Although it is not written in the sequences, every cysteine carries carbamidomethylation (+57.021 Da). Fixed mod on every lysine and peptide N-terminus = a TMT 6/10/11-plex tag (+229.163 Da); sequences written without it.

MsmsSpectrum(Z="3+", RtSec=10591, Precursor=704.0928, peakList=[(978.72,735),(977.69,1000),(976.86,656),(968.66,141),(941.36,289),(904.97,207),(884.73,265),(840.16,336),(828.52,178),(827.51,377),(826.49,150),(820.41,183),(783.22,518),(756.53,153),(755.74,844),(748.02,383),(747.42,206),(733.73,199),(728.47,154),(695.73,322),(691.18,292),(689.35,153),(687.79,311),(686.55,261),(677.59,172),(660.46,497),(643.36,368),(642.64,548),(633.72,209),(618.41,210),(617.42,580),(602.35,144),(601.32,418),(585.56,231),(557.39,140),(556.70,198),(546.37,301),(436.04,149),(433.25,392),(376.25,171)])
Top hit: IEEIRLEGNPIALGK 99%
PTMs: only the fixed ones
Chemical formula: C89[13C]8H166N22[15N]2O27
Theoretical neutral mass: 2109.2563 Da
Error: +0.1 ppm
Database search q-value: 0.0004
Source protein: Mimecan (Ogn, Q62000)
Protein positions: 267-281
Species: Mus musculus
Precursor neutral mass: 2109.257 Da
Order not shown by the fragments: I4-E7
Fragment assignments: y1+ +K = 376.25, y2+ +G = 433.25, y3+ +L = 546.37, y4+ +A = 617.42, y6+ +PI = 827.51, y12++ = 755.74, y13++ +E = 820.41, y14++ +E = 884.73, b3+ +IEE = 601.32, b7++ = 556.70, b8++ +G = 585.56, b9++ +N = 642.64, b10++ +P = 691.18, b11++ +I = 747.42, b12++ +A = 783.22, b3+ M+1 = 602.35, y4+ M+1 = 618.41, y6+ M+1 = 828.52

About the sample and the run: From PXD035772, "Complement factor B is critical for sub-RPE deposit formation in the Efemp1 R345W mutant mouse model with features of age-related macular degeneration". Organism: Mus musculus. Digested with trypsin. MS instrument: Orbitrap Fusion Lumos | fragmentation: CID. MS2 resolution: low (0.5 m/z tolerance).